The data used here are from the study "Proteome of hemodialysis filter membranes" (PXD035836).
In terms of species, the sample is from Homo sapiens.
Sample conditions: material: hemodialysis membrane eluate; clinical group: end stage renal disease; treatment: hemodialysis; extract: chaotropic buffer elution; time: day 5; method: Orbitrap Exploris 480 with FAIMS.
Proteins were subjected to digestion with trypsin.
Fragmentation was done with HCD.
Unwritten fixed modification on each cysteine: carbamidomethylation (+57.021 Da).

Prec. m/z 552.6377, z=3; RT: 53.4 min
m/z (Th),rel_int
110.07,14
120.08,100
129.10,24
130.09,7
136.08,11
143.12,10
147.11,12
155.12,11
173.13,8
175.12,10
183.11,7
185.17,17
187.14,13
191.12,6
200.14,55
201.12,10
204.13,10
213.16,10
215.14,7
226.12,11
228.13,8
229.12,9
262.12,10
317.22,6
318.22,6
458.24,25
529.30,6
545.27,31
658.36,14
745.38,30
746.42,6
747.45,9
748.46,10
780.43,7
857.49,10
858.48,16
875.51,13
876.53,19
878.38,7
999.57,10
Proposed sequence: VLTQSPATLSLSPGER 99%
Calculated mass: 1654.8890 Da; Mass error: +1.4 ppm; Intensity explained: 27%; Cleavages seen: 8 of 15; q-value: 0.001; Measured neutral mass: 1654.891 Da; Residues whose order the peaks leave open: V1-L2, T3-S5, P6-T8, P13-E15
Matched peaks: y(1) = 175.12, y(4) = 458.24, y(5) = 545.27, y(6) = 658.36, y(7) = 745.38, y(8) = 858.48, b(2) = 213.16, b(5) = 529.30, b(8)-H2O = 780.43, a(2) = 185.17